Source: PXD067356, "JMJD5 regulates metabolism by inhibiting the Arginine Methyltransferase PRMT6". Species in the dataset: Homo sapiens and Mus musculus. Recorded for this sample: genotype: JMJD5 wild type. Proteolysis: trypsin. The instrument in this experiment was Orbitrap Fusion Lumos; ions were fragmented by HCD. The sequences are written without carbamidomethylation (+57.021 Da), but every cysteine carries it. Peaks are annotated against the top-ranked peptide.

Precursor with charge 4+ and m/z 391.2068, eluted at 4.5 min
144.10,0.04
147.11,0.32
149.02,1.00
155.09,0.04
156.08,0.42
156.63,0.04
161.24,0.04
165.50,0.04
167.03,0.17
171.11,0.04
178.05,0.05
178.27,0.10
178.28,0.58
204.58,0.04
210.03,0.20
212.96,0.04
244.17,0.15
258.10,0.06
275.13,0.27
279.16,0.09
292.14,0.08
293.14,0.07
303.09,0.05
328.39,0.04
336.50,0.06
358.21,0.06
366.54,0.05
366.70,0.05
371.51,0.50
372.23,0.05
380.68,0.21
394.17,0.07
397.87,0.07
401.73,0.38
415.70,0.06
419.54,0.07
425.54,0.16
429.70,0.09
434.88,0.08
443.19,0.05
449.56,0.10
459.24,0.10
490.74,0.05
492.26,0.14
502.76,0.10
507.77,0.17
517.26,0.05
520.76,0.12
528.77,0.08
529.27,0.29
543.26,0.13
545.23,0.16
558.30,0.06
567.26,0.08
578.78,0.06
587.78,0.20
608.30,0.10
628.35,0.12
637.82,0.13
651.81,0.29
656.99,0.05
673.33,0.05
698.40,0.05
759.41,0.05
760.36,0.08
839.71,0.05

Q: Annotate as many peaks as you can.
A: 147.11 is y1, 358.21 is y6^2, 401.73 is y7^2, 459.24 is y8^2, 502.76 is y9^2, 449.56 is y12^3, 492.26 is y13^3, 372.23 is b3, 558.30 is b5, 760.36 is b7, 380.68 is b7^2, 587.78 is b11^2, 651.81 is b12^2, 434.88 is b12^3, 698.40 is y6-NH3, 578.78 is b11-H2O^2

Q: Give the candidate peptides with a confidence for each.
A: SKREGSDSGNRQIK
Confidence: confident
Not ruled out: nothing close